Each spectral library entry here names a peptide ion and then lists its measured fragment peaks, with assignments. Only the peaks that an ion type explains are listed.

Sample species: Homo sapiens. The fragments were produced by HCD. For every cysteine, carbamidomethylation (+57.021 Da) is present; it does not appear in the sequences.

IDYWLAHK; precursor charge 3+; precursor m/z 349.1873
pico 110.071 intens. 0.13 "imm(H)"
pico 129.102 intens. 0.09 "y1-H2O"
pico 130.086 intens. 0.06 "y1-NH3"
pico 136.076 intens. 0.38 "imm(Y)"
pico 147.113 intens. 0.11 "y1"
pico 159.092 intens. 0.51 "imm(W)"
pico 201.124 intens. 0.09 "a2"
pico 209.104 intens. 0.20 "internal AH"
pico 229.118 intens. 0.07 "b2"
pico 251.103 intens. 1.00 "internal DY-CO"
pico 266.161 intens. 0.11 "y2-H2O"
pico 279.099 intens. 0.09 "internal DY"
pico 284.172 intens. 0.29 "y2"
pico 319.177 intens. 0.07 "y5-NH3(2+)"
pico 322.186 intens. 0.11 "internal LAH"
pico 327.690 intens. 0.08 "y5(2+)"
pico 355.209 intens. 0.32 "y3"
pico 392.182 intens. 0.04 "b3"
pico 409.223 intens. 0.10 "y6(2+)"
pico 465.177 intens. 0.06 "internal DYW"
pico 466.735 intens. 0.14 "y7(2+)"
pico 468.293 intens. 0.45 "y4"
pico 508.265 intens. 0.07 "internal WLAH"
pico 578.262 intens. 0.04 "b4"
pico 654.373 intens. 0.70 "y5"
Match probability: 0.99

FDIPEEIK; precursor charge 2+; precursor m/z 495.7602
pico 120.081 intens. 0.38 "imm(F)"
pico 129.102 intens. 0.03 "y1-H2O"
pico 130.086 intens. 0.02 "y1-NH3"
pico 147.113 intens. 0.02 "y1"
pico 227.103 intens. 0.07 "internal PE"
pico 235.107 intens. 0.17 "a2"
pico 260.196 intens. 0.07 "y2"
pico 263.103 intens. 0.42 "b2"
pico 356.146 intens. 0.16 "internal PEE"
pico 371.228 intens. 0.03 "y3-H2O"
pico 376.186 intens. 0.04 "b3"
pico 389.241 intens. 0.04 "y3"
pico 469.231 intens. 0.10 "internal IPEE"
pico 518.286 intens. 0.03 "y4"
pico 597.328 intens. 0.03 "y5-H2O"
pico 615.335 intens. 1.00 "y5"
pico 728.419 intens. 0.27 "y6"
pico 843.454 intens. 0.09 "y7"
Match probability: 0.99

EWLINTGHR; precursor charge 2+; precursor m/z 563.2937
pico 175.119 intens. 0.21 "y1"
pico 288.134 intens. 0.30 "a2"
pico 298.118 intens. 0.29 "b2-H2O"
pico 316.128 intens. 0.34 "b2"
pico 369.200 intens. 0.13 "y3"
pico 405.731 intens. 0.07 "y7(2+)"
pico 411.198 intens. 0.22 "b3-H2O"
pico 429.215 intens. 0.13 "b3"
pico 470.246 intens. 0.24 "y4"
pico 554.285 intens. 0.15 "p-H2O(2+)"
pico 567.264 intens. 0.15 "y5-NH3"
pico 584.290 intens. 1.00 "y5"
pico 680.345 intens. 0.08 "y6-NH3"
pico 697.373 intens. 0.82 "y6"
pico 810.456 intens. 0.69 "y7"
Match probability: 0.99